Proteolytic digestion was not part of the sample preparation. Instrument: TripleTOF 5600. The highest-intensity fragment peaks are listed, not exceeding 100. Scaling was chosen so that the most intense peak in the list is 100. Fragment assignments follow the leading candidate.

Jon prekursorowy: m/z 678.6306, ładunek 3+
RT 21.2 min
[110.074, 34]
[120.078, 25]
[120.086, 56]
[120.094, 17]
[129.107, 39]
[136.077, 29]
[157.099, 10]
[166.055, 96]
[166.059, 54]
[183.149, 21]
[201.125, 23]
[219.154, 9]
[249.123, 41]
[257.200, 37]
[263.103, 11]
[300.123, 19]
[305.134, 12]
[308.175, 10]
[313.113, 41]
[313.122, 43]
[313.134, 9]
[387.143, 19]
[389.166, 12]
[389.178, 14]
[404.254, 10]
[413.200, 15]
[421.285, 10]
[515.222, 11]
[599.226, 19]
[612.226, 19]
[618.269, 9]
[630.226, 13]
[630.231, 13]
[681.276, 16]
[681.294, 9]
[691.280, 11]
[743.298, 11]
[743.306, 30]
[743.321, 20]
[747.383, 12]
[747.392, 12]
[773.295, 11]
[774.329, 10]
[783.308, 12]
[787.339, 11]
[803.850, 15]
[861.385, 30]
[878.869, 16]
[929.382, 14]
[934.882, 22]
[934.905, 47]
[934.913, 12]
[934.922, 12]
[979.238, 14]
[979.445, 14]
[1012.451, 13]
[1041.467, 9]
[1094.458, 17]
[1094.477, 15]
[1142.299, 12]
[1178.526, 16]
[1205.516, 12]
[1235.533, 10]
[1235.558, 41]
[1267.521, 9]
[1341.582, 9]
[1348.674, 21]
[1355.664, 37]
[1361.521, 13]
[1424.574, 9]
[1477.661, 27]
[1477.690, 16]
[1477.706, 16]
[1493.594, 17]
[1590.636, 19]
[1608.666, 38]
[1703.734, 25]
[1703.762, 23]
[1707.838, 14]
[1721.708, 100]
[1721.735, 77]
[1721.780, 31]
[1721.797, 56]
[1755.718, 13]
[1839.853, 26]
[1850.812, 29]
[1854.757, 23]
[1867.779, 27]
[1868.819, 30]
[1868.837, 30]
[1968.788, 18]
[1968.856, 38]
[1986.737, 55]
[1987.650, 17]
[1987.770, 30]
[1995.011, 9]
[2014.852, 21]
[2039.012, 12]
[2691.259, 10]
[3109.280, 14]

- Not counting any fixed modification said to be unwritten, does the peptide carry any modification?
  Yes. Mods: oxidation on M18.

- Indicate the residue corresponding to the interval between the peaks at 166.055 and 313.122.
  The gap amounts to 147.067; the matching residue is phenylalanine (F) at residue mass 147.068.

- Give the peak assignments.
  y1 166.055, y2 313.122, b4 413.200, b7 743.321, b10 1041.467, b11 1178.526, b12 1235.558, b13 1348.674, b14 1477.690, b16 1721.780, b16++ 861.385, b17 1868.837, b17++ 934.922, y2-CH4SO 249.123, b16-H2O 1703.762, b17-H2O 1850.812, a2 183.149, immonium H 110.074, immonium F 120.078

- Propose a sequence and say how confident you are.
  LPSDSQDLGQHGLEEDFM(ox)
Estimated probability: 99%

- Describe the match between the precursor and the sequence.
  The error is +0.8 ppm relative to the theoretical m/z of 678.6301.

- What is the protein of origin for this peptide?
  Serglycin (SRGN, P10124), residues 140 to 157.